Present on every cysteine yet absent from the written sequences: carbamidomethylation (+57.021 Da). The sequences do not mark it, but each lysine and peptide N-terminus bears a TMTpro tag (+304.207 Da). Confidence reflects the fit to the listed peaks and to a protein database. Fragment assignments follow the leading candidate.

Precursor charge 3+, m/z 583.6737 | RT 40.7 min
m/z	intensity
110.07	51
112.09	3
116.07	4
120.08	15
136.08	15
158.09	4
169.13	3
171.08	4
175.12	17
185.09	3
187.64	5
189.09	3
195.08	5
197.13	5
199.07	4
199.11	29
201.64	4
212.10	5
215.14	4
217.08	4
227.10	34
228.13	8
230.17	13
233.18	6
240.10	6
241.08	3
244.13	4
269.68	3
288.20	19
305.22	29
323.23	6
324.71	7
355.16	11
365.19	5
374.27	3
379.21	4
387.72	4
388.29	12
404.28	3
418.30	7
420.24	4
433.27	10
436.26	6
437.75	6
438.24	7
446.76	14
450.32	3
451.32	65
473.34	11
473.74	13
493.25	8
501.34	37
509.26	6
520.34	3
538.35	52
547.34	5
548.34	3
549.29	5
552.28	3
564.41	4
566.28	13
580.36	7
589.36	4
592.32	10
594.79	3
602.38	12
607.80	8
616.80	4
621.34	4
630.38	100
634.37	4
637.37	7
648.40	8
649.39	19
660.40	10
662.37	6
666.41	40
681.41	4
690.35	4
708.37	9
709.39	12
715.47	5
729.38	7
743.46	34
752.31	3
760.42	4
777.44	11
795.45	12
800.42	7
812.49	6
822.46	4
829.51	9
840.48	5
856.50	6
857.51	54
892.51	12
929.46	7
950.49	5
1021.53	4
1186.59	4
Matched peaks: 199.11 = PE-CO internal; 212.10 = NP internal; 227.10 = PE internal; 228.13 = LN internal; 269.68 = y2^2; 305.22 = intact tag; 324.71 = y3-H2O^2; 355.16 = PEQ internal; 374.27 = a1; 437.75 = y5-H2O^2; 438.24 = y5-NH3^2; 446.76 = y5^2; 451.32 = y1; 473.34 = a2; 501.34 = b2; 520.34 = y2-H2O; 538.35 = y2; 602.38 = a3; 630.38 = b3; 648.40 = y3-H2O; 649.39 = y3-NH3; 666.41 = y3; 715.47 = a4; 743.46 = b4; 777.44 = y4-H2O; 795.45 = y4; 829.51 = a5; 840.48 = b5-NH3; 857.51 = b5; 892.51 = y5
Potential peptides: {"PVELNPEQSK": "almost certain"}
Modified residues: only the fixed ones
Chemical formula: C65[13C]14H131N15[15N]4O24
Mass error: +1.6 ppm
Share of listed intensity explained: 57%
Species: Homo sapiens
Precursor neutral mass: 1747.999 Da
Residues whose order the peaks leave open: P1-V2

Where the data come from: Sampled organism(s): Homo sapiens. Sample conditions: material: cells. Protein digestion was performed with trypsin. How were the ions fragmented? By HCD.